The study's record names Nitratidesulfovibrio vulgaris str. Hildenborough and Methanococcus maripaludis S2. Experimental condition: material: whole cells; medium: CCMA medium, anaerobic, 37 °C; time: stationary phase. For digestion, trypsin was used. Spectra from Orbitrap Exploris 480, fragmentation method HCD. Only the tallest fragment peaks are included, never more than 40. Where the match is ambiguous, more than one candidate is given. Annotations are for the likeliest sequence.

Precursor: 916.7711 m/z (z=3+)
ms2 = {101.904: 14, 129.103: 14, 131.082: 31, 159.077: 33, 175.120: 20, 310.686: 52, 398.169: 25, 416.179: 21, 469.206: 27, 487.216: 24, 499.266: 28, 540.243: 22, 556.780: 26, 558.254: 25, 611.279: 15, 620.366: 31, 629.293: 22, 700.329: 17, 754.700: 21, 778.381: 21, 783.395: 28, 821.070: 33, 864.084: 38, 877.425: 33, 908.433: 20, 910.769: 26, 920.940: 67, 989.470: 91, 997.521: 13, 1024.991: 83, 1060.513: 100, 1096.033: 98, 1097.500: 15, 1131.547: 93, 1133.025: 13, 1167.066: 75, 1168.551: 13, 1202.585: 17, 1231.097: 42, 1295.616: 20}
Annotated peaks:
- a2, 131.082
- b2, 159.077
- y1, 175.120
- y5++, 310.686
- b5-H2O, 398.169
- b5, 416.179
- b6-H2O, 469.206
- b6, 487.216
- y8++, 499.266
- b7-H2O, 540.243
- y9++, 556.780
- b7, 558.254
- b8-H2O, 611.279
- y5, 620.366
- b8, 629.293
- b9, 700.329
- y14++, 783.395
- y25+++, 821.070
- y26+++, 864.084
- y16++, 877.425
- b11, 908.433
- precursor-H2O+++, 910.769
- y17++, 920.940
- y18++, 989.470
- y8, 997.521
- y19++, 1024.991
- y20++, 1060.513
- y21++, 1096.033
- y22++, 1131.547
- y23++, 1167.066
- y24++, 1202.585
- y25++, 1231.097
- y26++, 1295.616
Leading candidate: SAEGAAAAAAHSGMPLGADDVYDAAFRR (99%)
Bonds covered: 16 of 27; Protein's organism: Nitratidesulfovibrio vulgaris